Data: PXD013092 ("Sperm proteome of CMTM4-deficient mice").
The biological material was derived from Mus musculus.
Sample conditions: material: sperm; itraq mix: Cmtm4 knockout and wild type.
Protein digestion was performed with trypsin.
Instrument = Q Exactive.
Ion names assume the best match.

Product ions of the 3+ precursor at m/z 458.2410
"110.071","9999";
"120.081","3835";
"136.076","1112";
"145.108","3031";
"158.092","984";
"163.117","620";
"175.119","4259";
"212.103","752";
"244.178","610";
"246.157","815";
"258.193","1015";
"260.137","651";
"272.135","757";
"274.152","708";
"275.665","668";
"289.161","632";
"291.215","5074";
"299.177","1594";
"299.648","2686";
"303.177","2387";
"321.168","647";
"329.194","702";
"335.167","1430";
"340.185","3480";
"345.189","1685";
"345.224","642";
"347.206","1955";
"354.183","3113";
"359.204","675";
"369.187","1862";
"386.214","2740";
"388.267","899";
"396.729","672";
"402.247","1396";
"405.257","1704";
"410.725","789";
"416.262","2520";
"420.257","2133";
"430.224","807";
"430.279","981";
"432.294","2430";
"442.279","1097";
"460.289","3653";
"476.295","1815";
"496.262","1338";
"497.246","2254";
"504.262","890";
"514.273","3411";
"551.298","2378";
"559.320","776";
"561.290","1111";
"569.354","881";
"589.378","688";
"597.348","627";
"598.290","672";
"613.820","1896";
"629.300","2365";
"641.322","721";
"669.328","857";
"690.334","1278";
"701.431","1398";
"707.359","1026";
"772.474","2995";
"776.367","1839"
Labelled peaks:
175.119,y1
289.161,y2
386.214,y3
514.273,y4
629.300,y5
776.367,y6
246.157,b1
347.206,b2
460.289,b3
597.348,b4
299.177,b4++
430.224,b6++
158.092,y1-NH3
272.135,y2-NH3
369.187,y3-NH3
496.262,y4-H2O
497.246,y4-NH3
329.194,b2-H2O
442.279,b3-H2O
432.294,a3
569.354,a4
212.103,int(PN)
110.071,Imm-H
120.081,Imm-F
145.108,tag ion
Candidate: (itraq4)-TTLHFDQPNR (0.99)
Calculated monoisotopic mass: 1371.7017 Da
Share of listed intensity explained: 49%
Bond coverage: 9 of 9
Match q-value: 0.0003
Species: Mus musculus
Order taken from the database: none